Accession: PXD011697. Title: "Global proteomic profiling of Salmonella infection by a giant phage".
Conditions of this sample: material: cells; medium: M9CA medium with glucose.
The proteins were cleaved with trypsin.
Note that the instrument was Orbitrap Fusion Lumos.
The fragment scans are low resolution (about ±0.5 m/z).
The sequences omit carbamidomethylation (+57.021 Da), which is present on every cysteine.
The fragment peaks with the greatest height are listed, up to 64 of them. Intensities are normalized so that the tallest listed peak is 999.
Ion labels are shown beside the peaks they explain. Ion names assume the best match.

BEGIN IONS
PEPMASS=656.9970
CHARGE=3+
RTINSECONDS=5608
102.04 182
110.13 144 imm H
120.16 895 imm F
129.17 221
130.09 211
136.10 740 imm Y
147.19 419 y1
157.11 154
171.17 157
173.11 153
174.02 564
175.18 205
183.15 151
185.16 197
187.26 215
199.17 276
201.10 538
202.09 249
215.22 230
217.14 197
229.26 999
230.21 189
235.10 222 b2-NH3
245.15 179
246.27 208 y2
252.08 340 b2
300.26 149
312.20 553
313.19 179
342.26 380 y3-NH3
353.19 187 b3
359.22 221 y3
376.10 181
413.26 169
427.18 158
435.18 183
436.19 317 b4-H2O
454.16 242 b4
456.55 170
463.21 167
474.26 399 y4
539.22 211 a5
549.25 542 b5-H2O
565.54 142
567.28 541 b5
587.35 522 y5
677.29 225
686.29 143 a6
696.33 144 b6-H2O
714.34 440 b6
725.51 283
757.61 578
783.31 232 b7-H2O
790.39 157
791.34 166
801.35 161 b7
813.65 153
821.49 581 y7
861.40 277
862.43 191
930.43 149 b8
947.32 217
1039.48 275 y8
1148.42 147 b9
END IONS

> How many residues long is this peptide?
The peptide is 16 residues long.

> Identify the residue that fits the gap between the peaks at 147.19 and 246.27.
The gap is 99.08, which matches valine (V), residue mass 99.07.

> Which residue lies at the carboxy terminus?
Lysine (K).

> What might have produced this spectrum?
NHTTIFSEW[+31.9898]YALDLVK
Confidence in the match: 0.90
Alternative assignments: none

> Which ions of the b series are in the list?
b2, b3, b4, b5, b6, b7, b8 and b9.

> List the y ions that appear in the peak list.
y1, y2, y3, y4, y5, y7 and y8.

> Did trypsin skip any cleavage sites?
Missed cleavages: none.

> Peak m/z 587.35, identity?
The ion y5 gives the peak at m/z 587.35; it corresponds to the last 5 residues (LDLVK), charge 1+.